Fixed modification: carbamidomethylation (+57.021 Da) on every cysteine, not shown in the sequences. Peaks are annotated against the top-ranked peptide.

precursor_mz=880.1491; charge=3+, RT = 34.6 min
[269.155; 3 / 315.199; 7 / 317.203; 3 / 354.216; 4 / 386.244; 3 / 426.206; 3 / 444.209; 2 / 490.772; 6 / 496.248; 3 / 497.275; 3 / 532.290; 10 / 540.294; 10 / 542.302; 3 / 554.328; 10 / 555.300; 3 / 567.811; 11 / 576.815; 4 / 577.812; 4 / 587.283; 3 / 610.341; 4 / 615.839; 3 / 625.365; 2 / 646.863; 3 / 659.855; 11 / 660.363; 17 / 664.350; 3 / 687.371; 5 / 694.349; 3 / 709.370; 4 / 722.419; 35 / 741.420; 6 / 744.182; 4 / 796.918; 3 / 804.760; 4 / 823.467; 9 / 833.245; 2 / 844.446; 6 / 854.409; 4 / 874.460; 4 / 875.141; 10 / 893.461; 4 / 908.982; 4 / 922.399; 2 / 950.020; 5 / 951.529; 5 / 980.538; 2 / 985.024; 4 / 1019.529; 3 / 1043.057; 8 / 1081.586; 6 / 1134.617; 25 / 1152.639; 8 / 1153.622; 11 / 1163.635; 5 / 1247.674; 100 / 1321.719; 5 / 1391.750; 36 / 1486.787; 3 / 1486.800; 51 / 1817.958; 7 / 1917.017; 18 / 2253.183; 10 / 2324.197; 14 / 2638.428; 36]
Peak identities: 315.199 [y3], 386.244 [y4], 554.328 [y6], 625.365 [y7], 722.419 [y8], 823.467 [y9], 951.529 [y10], 540.294 [y11^2], 1247.674 [y13], 659.855 [y14^2], 1486.800 [y16], 985.024 [y22^2], 741.420 [b7], 980.538 [b10], 490.772 [b10^2], 1081.586 [b11], 1152.639 [b12], 576.815 [b12^2], 1391.750 [b15], 844.446 [b18^2], 1917.017 [b20], 1043.057 [b22^2], 2253.183 [b24], 2324.197 [b25], 269.155 [y6-NH3^2], 532.290 [b11-H2O^2], 1134.617 [b12-H2O], 567.811 [b12-H2O^2], 687.371 [b15-H2O^2], 1153.622 [b25-H2O^2], 874.460 [precursor-NH3^3], 2638.428 [precursor], 444.209 [EKGE internal]
Match: IIEKGEAPAATAPAAPAQQTPAPAAPAK (confidence 0.99)
PTMs: none | Formula: C117H192N32O37 | Monoisotopic mass: 2637.4126 Da | Explained intensity: 79% | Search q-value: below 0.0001 | Protein match: Protein-export membrane protein SecG (SAMN05444388_10151, A0A1M5FQF8) | Residues: 85-112 | Observed mass: 2637.425 Da | Order not fixed by the main ion series: I1-E6, P8-A10, P13-A14, P16-A17, P23-A24, P26-K28

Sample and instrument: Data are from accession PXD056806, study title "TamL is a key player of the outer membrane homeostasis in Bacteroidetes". The material is from Flavobacterium johnsoniae. Sample conditions: medium: CYE medium. Protein cleavage by trypsin. Note that the instrument was timsTOF Pro.